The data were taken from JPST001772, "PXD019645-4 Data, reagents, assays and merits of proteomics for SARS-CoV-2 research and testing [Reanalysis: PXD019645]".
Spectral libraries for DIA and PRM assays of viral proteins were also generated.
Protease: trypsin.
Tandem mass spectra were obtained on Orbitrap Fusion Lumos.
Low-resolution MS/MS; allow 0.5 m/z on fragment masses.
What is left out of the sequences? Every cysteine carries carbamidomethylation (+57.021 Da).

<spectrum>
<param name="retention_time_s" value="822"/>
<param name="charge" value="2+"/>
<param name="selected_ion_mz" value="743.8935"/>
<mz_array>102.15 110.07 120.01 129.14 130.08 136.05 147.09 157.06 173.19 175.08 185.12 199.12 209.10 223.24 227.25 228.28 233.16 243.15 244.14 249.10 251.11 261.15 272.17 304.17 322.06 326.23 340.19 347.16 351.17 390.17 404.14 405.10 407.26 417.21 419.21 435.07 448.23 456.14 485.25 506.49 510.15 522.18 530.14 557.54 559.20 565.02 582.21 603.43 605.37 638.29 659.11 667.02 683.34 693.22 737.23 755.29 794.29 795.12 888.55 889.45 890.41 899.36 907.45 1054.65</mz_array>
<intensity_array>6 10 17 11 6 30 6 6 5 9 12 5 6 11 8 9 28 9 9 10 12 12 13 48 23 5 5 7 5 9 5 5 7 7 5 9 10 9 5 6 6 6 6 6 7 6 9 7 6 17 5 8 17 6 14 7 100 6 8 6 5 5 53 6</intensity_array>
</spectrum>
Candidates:
  ELHLSLTQGFWR, probability 0.55
Neutral mass: 1485.772 Da
Annotation: 102.15 (a1), 110.07 (imm. H), 120.01 (imm. F), 157.06 (y1-H2O), 175.08 (y1), 243.15 (b2), 794.29 (y6), 795.12 (y6 isotope), 907.45 (y7)